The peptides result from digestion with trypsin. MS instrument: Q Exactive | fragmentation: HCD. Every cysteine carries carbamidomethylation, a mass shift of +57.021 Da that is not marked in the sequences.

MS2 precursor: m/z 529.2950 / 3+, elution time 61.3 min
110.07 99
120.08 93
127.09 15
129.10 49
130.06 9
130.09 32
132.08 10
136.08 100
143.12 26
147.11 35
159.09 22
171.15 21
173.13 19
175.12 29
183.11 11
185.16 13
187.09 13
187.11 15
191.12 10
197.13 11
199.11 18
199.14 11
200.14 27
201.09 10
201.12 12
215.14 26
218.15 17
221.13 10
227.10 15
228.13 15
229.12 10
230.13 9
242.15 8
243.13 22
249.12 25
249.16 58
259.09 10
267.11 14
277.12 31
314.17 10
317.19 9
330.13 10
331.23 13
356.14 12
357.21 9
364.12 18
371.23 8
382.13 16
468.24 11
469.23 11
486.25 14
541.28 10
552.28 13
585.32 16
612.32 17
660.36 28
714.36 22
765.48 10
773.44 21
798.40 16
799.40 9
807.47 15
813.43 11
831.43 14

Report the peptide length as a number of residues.
Its length is 14 residues.

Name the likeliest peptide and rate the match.
KELDVEVIEAELAK
Confidence in the match: secure
Also possible: none close

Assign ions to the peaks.
y1-H2O = 129.10, y1-NH3 = 130.09, y1 = 147.11, y2-H2O = 200.14, y2-NH3 = 201.12, y2 = 218.15, y3 = 331.23, b3 = 371.23, b4-H2O = 468.24, b4-NH3 = 469.23, b4 = 486.25, b5 = 585.32, y6 = 660.36, b6 = 714.36, y7 = 773.44, b7 = 813.43

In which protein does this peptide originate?
Iron-sulfur cluster repair protein YtfE (ytfE, Q8XCH9), residues 44 to 57.